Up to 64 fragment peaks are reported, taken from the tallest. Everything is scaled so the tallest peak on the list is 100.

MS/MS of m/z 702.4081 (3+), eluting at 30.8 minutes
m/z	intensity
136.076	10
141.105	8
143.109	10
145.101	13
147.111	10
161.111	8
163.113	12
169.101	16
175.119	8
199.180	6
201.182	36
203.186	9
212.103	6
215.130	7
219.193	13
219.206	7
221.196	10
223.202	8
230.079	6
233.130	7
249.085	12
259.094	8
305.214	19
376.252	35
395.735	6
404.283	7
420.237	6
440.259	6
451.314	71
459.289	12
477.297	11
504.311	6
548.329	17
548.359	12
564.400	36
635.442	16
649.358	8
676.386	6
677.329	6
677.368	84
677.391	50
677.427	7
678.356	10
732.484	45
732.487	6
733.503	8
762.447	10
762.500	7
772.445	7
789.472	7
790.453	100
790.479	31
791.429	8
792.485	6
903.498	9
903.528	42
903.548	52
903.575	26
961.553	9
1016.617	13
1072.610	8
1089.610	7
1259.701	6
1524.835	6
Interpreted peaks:
212.103	NP internal
376.252	b(1)
451.314	y(1)
459.289	b(2)-H2O
477.297	b(2)
548.329	b(3)
564.400	y(2)
635.442	y(3)
677.368	b(4)
732.487	y(4)
772.445	b(5)-H2O
790.453	b(5)
903.548	b(6)
961.553	y(6)
1016.617	b(7)
1089.610	y(8)
1259.701	b(10)
Candidate: [iTRAQ8plex]-ATAELLLGADNPAIK[iTRAQ8plex]
Reliability: near certain, 99%
Formula: C80[13C]14H161N23[15N]2O28 | Monoisotopic mass: 2104.2353 Da | Error: -15.6 ppm | Bond coverage: 13 of 14 | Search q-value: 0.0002

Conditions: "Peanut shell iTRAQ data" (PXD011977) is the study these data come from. Organism(s): Arachis hypogaea. Recorded for this sample: run type: fraction series; material: shell; extract: high-pH reversed-phase peptide fraction; itraq channels: mixed treatment conditions. The protein sample was treated with trypsin for digestion. Measurements were performed with TripleTOF 5600 as the instrument.